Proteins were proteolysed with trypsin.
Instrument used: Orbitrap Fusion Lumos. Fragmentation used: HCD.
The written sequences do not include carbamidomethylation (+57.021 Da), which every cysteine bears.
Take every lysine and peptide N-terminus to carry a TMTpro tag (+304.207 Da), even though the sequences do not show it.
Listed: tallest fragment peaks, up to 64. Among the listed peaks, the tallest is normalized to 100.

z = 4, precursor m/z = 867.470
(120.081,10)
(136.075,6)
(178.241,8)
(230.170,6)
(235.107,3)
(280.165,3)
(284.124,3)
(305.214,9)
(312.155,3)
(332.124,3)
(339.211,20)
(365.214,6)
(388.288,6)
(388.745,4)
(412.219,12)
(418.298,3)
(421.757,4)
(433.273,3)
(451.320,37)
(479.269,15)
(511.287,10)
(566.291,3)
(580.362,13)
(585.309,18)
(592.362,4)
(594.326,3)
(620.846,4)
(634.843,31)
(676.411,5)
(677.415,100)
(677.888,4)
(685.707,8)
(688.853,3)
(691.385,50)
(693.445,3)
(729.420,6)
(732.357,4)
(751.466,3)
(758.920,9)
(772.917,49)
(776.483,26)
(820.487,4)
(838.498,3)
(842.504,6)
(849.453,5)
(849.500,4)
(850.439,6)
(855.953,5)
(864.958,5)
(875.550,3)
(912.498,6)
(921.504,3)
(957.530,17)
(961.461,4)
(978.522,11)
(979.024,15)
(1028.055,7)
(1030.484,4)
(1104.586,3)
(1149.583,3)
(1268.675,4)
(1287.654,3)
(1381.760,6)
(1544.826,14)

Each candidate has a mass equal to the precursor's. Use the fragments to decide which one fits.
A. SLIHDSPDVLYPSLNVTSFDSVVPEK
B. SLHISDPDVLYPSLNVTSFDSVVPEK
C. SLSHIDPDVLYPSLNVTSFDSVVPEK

C = SLSHIDPDVLYPSLNVTSFDSVVPEK. b and y ions matched in the spectrum: 20 for A, 22 for B and 25 for C.

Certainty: confident
Labelled peaks:
imm. F: 120.081
imm. Y: 136.075
int(SF): 235.107
tag ion: 305.214
int(PDV): 312.155
y3++: 339.211
b4++: 365.214
y4++: 388.745
int(PSLN): 412.219
b5++: 421.757
y1+: 451.320
b6++: 479.269
int(PSLNV): 511.287
y2+: 580.362
b8++: 585.309
b3+: 592.362
b9++: 634.843
y3+: 677.415
b10++: 691.385
b4+: 729.420
b11++: 772.917
y4+: 776.483
b5+: 842.504
b13-H2O++: 855.953
b13++: 864.958
y5+: 875.550
b14-H2O++: 912.498
b14++: 921.504
b6+: 957.530
b15++: 978.522
b15++ isotope: 979.024
b16++: 1028.055
b9+: 1268.675
b21-H2O++: 1287.654
b10+: 1381.760
b11+: 1544.826